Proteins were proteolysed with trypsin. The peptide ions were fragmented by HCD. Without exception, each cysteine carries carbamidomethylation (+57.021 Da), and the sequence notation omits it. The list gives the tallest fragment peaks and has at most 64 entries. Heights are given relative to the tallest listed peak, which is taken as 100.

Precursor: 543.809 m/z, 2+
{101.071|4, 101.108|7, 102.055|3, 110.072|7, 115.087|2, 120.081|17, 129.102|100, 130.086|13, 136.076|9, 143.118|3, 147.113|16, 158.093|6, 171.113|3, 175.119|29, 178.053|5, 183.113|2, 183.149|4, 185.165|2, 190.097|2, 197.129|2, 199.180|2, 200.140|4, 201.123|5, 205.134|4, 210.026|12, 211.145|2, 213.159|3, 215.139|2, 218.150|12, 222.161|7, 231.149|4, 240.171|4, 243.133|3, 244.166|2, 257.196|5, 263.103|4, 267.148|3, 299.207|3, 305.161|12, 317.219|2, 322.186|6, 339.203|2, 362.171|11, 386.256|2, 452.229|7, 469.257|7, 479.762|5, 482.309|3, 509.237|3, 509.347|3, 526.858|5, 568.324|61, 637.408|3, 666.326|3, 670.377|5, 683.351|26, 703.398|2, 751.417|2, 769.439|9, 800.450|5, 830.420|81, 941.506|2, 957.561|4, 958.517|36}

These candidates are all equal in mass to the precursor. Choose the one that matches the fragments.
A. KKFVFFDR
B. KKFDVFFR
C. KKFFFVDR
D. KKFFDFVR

B, namely KKFDVFFR.

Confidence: firm, 99%
Assignments:
a1 101.108
immonium F 120.081
y1-NH3 158.093
y1 175.119
b2-NH3 240.171
b2 257.196
internal FD 263.103
y2-NH3 305.161
y2 322.186
internal FDV 362.171
b3-H2O 386.256
y3-NH3 452.229
y3 469.257
y7(2+) 479.762
internal FDVF 509.237
y4 568.324
y5-NH3 666.326
y5 683.351
y6 830.420
y7 958.517